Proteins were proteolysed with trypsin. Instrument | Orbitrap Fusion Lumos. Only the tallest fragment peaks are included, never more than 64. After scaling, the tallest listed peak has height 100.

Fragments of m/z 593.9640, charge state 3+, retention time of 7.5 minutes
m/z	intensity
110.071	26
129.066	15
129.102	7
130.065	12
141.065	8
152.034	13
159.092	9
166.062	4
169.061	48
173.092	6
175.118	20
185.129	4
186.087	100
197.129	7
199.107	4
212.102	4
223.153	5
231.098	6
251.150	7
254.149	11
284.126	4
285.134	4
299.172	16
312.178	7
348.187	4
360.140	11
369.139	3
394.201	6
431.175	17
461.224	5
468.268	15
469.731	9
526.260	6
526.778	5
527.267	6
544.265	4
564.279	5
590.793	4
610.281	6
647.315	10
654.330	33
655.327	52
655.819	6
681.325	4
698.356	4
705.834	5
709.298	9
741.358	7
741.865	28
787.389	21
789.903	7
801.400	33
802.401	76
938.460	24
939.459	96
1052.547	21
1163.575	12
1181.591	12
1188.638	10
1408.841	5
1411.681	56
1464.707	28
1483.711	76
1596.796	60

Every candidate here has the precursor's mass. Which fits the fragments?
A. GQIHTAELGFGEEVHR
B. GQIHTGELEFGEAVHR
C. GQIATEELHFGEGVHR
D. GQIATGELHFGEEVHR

GQIATEELHFGEGVHR (C). Totals of matched b and y ions: 5 for A, 5 for B, 13 for C and 7 for D.

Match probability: 99%
Ions assigned:
186.09	b2
655.33	y11 2+
169.06	b2-NH3
654.33	y6
801.40	y7
110.07	H immonium
938.46	y8
175.12	y1
431.18	ATEE internal
299.17	b3
468.27	y4
360.14	TEE internal
469.73	y8 2+
741.36	y13 2+
312.18	y2
705.83	y12 2+
461.22	y8-NH3 2+
590.79	y10 2+